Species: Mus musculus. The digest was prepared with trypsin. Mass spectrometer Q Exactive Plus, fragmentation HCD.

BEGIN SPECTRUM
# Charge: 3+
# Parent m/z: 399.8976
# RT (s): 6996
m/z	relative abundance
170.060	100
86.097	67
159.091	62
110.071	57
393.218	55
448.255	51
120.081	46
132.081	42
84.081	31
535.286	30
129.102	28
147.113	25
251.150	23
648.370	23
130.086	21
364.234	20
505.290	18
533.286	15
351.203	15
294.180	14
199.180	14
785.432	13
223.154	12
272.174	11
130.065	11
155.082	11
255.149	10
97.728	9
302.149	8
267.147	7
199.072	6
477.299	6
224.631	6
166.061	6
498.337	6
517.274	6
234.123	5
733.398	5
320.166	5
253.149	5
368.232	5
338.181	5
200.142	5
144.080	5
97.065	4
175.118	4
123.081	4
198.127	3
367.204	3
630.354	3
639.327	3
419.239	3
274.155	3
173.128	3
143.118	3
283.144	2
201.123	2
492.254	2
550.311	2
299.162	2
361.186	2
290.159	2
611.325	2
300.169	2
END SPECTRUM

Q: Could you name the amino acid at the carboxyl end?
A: Lysine (K).

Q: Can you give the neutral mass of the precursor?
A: 1196.671 Da, obtained as 3 × (m/z − 1.00728).

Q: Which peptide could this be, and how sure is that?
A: WLIHLSPGFK
Estimated probability: 99%

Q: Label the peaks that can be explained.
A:
147.11,y1
294.18,y2
351.20,y3
448.26,y4
224.63,y4++
535.29,y5
648.37,y6
785.43,y7
393.22,y7++
300.17,b2
550.31,b4
129.10,y1-H2O
130.09,y1-NH3
517.27,y5-H2O
630.35,y6-H2O
272.17,a2
155.08,int PG
173.13,int LS-CO
201.12,int LS
223.15,int IH-CO
251.15,int IH
302.15,int PGF
338.18,int HLS
364.23,int LIH
84.08,Imm-K-NH3
86.10,Imm-L/I
110.07,Imm-H
120.08,Imm-F
159.09,Imm-W